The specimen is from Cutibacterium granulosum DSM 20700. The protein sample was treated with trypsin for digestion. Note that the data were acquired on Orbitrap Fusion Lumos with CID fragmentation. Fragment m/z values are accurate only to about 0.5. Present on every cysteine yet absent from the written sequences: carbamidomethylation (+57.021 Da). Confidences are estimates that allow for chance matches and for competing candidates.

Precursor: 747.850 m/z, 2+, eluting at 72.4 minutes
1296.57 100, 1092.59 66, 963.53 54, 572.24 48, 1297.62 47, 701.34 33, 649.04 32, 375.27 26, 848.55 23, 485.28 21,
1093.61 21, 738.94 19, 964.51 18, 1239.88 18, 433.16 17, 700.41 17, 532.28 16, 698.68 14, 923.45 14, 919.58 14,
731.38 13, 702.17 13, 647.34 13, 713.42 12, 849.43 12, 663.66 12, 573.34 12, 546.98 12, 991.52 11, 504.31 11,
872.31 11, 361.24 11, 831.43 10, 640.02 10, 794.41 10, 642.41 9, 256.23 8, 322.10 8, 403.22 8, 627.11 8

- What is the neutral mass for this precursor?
  1493.685 Da [(m/z − 1.00728) × 2].

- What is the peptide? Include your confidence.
  VVGFEDFESYFR (firm, 99%)

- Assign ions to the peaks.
  256.23,b(3)
322.10,y(2)
375.27,a(4)
403.22,b(4)
485.28,y(3)
504.31,a(5)
532.28,b(5)
546.98,y(8)^2+
572.24,y(4)
573.34,y(4) isotope
647.34,b(6)
649.04,y(10)^2+
701.34,y(5)
702.17,y(5) isotope
738.94,p-H2O^2+
794.41,b(7)
831.43,y(6)-NH3
848.55,y(6)
849.43,y(6) isotope
923.45,b(8)
963.53,y(7)
964.51,y(7) isotope
1092.59,y(8)
1093.61,y(8) isotope
1296.57,y(10)
1297.62,y(10) isotope